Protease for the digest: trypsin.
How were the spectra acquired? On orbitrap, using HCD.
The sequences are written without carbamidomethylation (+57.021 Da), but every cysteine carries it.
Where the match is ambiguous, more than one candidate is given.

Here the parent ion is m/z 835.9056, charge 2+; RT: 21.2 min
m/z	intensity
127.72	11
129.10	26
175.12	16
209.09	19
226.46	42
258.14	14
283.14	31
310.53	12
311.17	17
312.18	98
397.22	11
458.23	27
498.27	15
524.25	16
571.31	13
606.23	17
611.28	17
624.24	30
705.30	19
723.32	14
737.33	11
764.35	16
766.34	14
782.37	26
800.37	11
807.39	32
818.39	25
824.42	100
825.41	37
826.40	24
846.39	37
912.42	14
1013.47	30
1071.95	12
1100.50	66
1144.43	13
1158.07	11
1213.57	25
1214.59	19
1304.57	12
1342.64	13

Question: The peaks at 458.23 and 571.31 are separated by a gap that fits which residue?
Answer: The spacing of 113.08 matches leucine or isoleucine (L/I), whose residue mass is 113.08.

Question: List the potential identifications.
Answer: GVTAEISTATESPN[Deamidated]HR (near certain)

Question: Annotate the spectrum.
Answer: 312.18 -> y2, 1100.50 -> y10, 807.39 -> y15++, 1013.47 -> y9, 458.23 -> b5, 129.10 -> a2, 1213.57 -> y11, 611.28 -> y5, 311.17 -> b4-H2O, 524.25 -> y4, 175.12 -> y1, 912.42 -> y8, 723.32 -> y6-NH3, 258.14 -> b3, 1342.64 -> y12, 571.31 -> b6

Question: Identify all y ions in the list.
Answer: y1, y2, y4, y5, y8, y9, y10, y11, y12 and y15.

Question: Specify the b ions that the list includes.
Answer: b3, b5 and b6.